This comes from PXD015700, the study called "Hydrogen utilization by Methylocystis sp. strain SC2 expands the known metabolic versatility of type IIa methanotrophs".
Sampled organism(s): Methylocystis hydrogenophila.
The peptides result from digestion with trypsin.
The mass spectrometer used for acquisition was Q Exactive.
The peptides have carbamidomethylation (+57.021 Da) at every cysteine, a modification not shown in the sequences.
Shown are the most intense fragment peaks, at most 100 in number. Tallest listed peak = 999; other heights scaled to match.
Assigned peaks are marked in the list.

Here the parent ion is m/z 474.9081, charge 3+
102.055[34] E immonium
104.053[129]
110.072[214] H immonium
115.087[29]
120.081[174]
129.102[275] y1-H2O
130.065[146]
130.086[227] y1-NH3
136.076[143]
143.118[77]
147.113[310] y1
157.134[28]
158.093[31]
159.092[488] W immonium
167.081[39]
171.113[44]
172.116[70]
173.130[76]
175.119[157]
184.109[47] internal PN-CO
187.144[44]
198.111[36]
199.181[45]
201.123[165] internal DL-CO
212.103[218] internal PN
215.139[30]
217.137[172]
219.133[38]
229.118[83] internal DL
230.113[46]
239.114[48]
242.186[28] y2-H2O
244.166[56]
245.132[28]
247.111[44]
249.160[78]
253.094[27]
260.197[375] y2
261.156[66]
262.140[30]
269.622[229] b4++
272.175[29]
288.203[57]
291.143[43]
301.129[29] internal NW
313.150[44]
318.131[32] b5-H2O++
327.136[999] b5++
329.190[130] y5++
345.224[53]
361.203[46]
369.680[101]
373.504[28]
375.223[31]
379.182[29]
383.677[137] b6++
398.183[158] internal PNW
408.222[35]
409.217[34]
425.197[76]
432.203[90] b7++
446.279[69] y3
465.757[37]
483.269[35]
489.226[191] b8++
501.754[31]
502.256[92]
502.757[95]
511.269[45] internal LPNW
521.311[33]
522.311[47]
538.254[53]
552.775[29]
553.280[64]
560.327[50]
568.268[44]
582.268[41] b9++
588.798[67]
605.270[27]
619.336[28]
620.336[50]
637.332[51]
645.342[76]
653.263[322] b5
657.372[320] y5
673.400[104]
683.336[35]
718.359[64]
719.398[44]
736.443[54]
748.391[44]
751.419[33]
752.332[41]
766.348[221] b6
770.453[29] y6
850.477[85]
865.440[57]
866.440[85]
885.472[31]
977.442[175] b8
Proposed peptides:
1. HREDDLPNWLK (confidence 0.99)
Mods: none; Monoisotopic mass: 1421.7052 Da; Explained intensity: 58%; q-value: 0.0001; Observed mass: 1421.702 Da; Residues the ladder does not order: H1-D4